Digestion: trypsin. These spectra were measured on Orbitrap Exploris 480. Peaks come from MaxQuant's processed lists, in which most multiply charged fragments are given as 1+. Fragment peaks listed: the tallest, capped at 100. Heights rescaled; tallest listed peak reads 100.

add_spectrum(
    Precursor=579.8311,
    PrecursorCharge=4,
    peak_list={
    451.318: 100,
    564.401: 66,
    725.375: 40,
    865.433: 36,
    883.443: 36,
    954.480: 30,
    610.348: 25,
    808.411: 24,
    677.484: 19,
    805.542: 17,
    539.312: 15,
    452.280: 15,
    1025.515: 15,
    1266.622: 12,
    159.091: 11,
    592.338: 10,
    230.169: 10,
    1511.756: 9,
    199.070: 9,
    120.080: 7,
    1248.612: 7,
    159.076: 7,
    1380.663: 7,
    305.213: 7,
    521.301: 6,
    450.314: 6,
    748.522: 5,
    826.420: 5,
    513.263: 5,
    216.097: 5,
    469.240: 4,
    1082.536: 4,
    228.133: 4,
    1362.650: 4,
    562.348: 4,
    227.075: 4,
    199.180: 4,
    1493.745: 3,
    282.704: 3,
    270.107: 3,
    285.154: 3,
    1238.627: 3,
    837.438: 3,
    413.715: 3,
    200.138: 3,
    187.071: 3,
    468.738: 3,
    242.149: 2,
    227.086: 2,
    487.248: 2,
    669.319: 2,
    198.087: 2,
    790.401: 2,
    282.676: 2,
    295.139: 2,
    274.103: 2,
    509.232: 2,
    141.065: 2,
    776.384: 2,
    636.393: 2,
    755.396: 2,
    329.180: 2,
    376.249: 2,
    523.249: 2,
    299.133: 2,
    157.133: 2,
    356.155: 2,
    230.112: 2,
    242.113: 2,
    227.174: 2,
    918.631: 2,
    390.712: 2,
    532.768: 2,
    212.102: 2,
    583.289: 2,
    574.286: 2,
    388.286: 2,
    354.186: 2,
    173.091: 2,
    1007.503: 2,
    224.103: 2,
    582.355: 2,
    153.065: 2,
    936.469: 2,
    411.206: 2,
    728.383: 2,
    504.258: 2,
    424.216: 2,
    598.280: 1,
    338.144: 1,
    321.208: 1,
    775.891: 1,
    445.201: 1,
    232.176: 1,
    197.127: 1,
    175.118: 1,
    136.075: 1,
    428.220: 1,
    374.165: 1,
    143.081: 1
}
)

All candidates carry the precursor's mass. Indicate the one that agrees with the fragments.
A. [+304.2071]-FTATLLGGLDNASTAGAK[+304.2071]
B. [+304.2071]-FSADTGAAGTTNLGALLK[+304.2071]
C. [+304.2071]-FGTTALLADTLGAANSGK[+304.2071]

Pick B, [+304.2071]-FSADTGAAGTTNLGALLK[+304.2071].

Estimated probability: 99%
What each peak is: y1 at 451.318 | y2 at 564.401 | y2²⁺ at 282.704 | y3 at 677.484 | y4 at 748.522 | y5 at 805.542 | y6 at 918.631 | b1 at 452.280 | b2 at 539.312 | b3 at 610.348 | b4 at 725.375 | b5 at 826.420 | b6 at 883.443 | b7 at 954.480 | b8 at 1025.515 | b9 at 1082.536 | b13 at 1511.756 | b2-H2O at 521.301 | b3-H2O at 592.338 | b5-H2O at 808.411 | b6-H2O at 865.433 | b7-H2O at 936.469 | b8-H2O at 1007.503 | b11-H2O at 1266.622 | b12-H2O at 1380.663 | b13-H2O at 1493.745 | a3 at 582.355 | int(SA-H2O) at 141.065 | int(AA) at 143.081 | int(SA) at 159.076 | int(AD) at 187.071 | int(TN-H2O) at 198.087 | int(LL-CO) at 199.180 | int(NL-CO) at 200.138 | int(TGA-H2O) at 212.102 | int(TN) at 216.097 | int(LL) at 227.174 | int(NL) at 228.133 | int(TGA) at 230.112 | int(LGA) at 242.149 | int(SAD) at 274.103 | int(NLG) at 285.154 | int(TNL) at 329.180 | int(GTTN) at 374.165 | imm(F) at 120.080 | cleaved tag at 305.213